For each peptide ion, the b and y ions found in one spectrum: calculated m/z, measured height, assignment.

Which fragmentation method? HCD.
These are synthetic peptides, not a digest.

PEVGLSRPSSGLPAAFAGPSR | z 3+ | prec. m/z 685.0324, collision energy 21
```text
227.10=0.45 [b2]
317.67=0.01 [y6²⁺]
326.17=0.21 [b3]
359.20=0.04 [y3]
370.21=0.02 [b7²⁺]
383.19=0.03 [b4]
416.23=0.22 [y4]
437.23=1.00 [y9²⁺]
487.26=0.15 [y5]
493.77=0.02 [y10²⁺]
496.28=0.05 [b5]
505.77=0.01 [b10²⁺]
534.28=0.07 [b11²⁺]
583.31=0.01 [b6]
590.82=0.73 [b12²⁺]
634.33=0.20 [y6]
639.35=0.08 [b13²⁺]
657.84=0.04 [y14²⁺]
674.86=0.21 [b14²⁺]
705.37=0.15 [y7]
710.38=0.26 [b15²⁺]
735.89=0.04 [y15²⁺]
739.41=0.03 [b7]
776.40=0.08 [y8]
779.41=0.17 [y16²⁺]
783.92=0.12 [b16²⁺]
819.44=0.18 [b17²⁺]
835.95=0.05 [y17²⁺]
836.46=0.07 [b8]
847.95=0.04 [b18²⁺]
864.46=0.43 [y18²⁺]
873.46=0.48 [y9]
914.00=0.60 [y19²⁺]
978.52=0.10 [y20²⁺]
1043.56=0.01 [y11]
1067.55=0.02 [b11]
1180.63=0.35 [b12]
```

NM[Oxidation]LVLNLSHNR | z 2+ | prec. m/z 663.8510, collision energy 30
```text
175.12=0.14 [y1]
262.09=0.77 [b2]
289.16=0.10 [y2]
375.17=0.54 [b3]
426.22=0.13 [y3]
474.24=0.23 [b4]
476.77=0.03 [y8²⁺]
513.25=0.28 [y4]
533.31=0.10 [y9²⁺]
626.34=0.17 [y5]
740.38=0.45 [y6]
853.46=1.00 [y7]
952.53=0.69 [y8]
1065.62=0.51 [y9]
```

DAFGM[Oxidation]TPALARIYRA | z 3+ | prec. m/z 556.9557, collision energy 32
```text
187.07=0.15 [b2]
334.14=0.02 [b3]
391.16=0.02 [b4]
467.29=0.01 [y8²⁺]
515.81=0.27 [y9²⁺]
566.34=0.24 [y10²⁺]
639.85=0.19 [y11²⁺]
668.36=1.00 [y12²⁺]
741.90=0.31 [y13²⁺]
```

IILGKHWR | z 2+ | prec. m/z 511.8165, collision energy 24
```text
175.12=0.08 [y1]
227.18=0.47 [b2]
340.26=0.05 [b3]
342.19=0.05 [y5²⁺]
361.20=0.04 [y2]
398.73=1.00 [y6²⁺]
455.27=0.29 [y7²⁺]
498.26=0.27 [y3]
683.37=0.46 [y5]
796.46=0.96 [y6]
```

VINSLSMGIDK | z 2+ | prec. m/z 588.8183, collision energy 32
```text
147.11=0.05 [y1]
213.16=0.35 [b2]
262.14=0.13 [y2]
327.20=0.07 [b3]
375.22=0.05 [y3]
414.23=0.05 [b4]
432.25=0.15 [y4]
482.74=0.01 [y9²⁺]
527.32=0.01 [b5]
539.28=0.01 [y10²⁺]
563.29=0.12 [y5]
650.32=0.39 [y6]
745.39=0.01 [b7]
763.40=0.17 [y7]
802.41=0.01 [b8]
850.43=0.26 [y8]
964.48=1.00 [y9]
1077.56=0.07 [y10]
```

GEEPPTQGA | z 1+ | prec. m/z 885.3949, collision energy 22
```text
413.17=0.01 [b4]
473.24=0.05 [y5]
510.22=0.01 [b5]
570.29=1.00 [y6]
611.27=0.05 [b6]
699.33=0.07 [y7]
739.33=0.41 [b7]
796.35=0.06 [b8]
```

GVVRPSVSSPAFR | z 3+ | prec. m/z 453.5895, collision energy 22
```text
157.10=0.16 [b2]
175.12=0.03 [y1]
206.64=0.01 [b4²⁺]
245.64=0.61 [y4²⁺]
255.16=0.01 [b5²⁺]
256.17=0.01 [b3]
289.16=0.12 [y5²⁺]
298.68=0.02 [b6²⁺]
322.19=0.04 [y2]
332.67=0.02 [y6²⁺]
348.21=0.09 [b7²⁺]
391.73=0.14 [b8²⁺]
393.22=0.10 [y3]
412.27=0.04 [b4]
435.25=0.07 [b9²⁺]
474.25=0.02 [y9²⁺]
490.28=0.89 [y4]
552.30=0.11 [y10²⁺]
577.31=0.24 [y5]
592.82=0.06 [b12²⁺]
596.35=0.20 [b6]
601.84=1.00 [y11²⁺]
651.37=0.01 [y12²⁺]
664.34=0.32 [y6]
695.42=0.33 [b7]
782.45=0.14 [b8]
850.44=0.01 [y8]
869.48=0.19 [b9]
947.49=0.01 [y9]
```

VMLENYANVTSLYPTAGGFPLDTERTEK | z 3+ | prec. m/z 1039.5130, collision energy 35
```text
147.11=0.09 [y1]
231.12=0.66 [b2]
344.20=0.15 [b3]
473.24=0.08 [b4]
533.30=0.12 [y4]
544.78=0.20 [y9²⁺]
675.34=0.05 [y12²⁺]
750.35=0.09 [b6]
761.38=0.07 [y14²⁺]
763.39=0.62 [y6]
809.91=0.49 [y15²⁺]
878.42=0.17 [y7]
891.44=0.21 [y16²⁺]
935.43=0.08 [b8]
991.50=0.14 [y18²⁺]
991.51=0.14 [y8]
1034.50=0.08 [b9]
1042.02=0.10 [y19²⁺]
1088.56=0.78 [y9]
1091.55=0.07 [y20²⁺]
1235.63=0.12 [y10]
1292.65=0.14 [y11]
1349.67=0.36 [y12]
1420.71=0.20 [y13]
1521.75=0.09 [y14]
1618.81=1.00 [y15]
1781.87=0.12 [y16]
```

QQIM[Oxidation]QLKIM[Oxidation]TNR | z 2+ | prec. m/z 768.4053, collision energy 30
```text
175.12=0.36 [y1]
257.12=0.71 [b2]
289.16=0.13 [y2]
370.21=0.41 [b3]
390.21=0.14 [y3]
517.24=0.16 [b4]
537.24=0.54 [y4]
640.35=0.69 [y10²⁺]
650.33=0.64 [y5]
778.42=1.00 [y6]
891.51=0.53 [y7]
1019.57=0.45 [y8]
1166.60=0.41 [y9]
1279.69=0.19 [y10]
```

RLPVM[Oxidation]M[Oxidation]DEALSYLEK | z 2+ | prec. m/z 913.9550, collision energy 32
```text
147.11=1.00 [y1]
270.19=0.40 [b2]
276.16=0.88 [y2]
389.24=0.77 [y3]
502.73=0.27 [b8²⁺]
538.25=0.55 [b9²⁺]
552.30=0.33 [y4]
594.79=0.26 [b10²⁺]
613.35=0.11 [b5]
638.31=0.31 [b11²⁺]
639.33=0.49 [y5]
681.30=0.11 [y11²⁺]
875.41=0.18 [b7]
952.50=0.19 [y8]
1004.45=0.11 [b8]
1075.49=0.45 [b9]
1188.58=0.33 [b10]
1275.61=0.27 [b11]
1438.67=0.43 [b12]
1551.75=0.14 [b13]
```